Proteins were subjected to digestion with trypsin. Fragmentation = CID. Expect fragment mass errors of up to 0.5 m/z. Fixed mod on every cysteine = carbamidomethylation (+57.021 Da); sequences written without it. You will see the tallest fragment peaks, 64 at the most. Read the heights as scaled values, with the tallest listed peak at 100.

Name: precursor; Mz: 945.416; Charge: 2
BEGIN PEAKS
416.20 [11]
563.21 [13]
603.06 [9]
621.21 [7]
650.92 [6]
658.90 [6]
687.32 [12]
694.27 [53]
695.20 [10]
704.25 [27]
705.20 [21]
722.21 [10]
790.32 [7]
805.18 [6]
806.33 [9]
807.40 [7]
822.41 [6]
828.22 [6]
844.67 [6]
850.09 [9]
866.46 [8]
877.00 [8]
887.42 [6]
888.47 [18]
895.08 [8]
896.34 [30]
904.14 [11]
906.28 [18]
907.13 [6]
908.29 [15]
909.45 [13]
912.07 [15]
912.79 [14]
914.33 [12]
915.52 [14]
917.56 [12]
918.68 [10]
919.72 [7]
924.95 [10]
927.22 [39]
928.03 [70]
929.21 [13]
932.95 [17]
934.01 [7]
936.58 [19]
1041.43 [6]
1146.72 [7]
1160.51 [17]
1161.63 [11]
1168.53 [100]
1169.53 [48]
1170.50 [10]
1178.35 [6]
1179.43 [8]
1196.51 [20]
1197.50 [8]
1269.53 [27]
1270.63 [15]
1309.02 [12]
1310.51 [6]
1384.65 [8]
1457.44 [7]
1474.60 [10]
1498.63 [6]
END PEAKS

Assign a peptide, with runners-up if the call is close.
EFDNDTPYTIMFGPDK
Confidence: 0.99

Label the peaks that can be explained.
[(416.20, "y4"), (563.21, "y5"), (603.06, "b5-18"), (621.21, "b5"), (694.27, "y6"), (695.20, "y6 isotope"), (704.25, "b6-18"), (722.21, "b6"), (790.32, "y7-17"), (908.29, "y8"), (936.58, "precursor-18^2"), (1168.53, "y10"), (1169.53, "y10 isotope"), (1178.35, "b10-18"), (1179.43, "b10-17"), (1196.51, "b10"), (1197.50, "b10 isotope"), (1269.53, "y11"), (1270.63, "y11 isotope"), (1310.51, "b11-17"), (1384.65, "y12"), (1457.44, "b12-17"), (1474.60, "b12"), (1498.63, "y13")]

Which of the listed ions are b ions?
b5, b6, b10 and b12.

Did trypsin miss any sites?
None.

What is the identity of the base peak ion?
m/z 1168.53, ion y10, the last 10 residues (PYTIMFGPDK), charge 1+.

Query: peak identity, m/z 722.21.
The peak at m/z 722.21 belongs to b6, i.e. the first 6 residues (EFDNDT), charge 1+.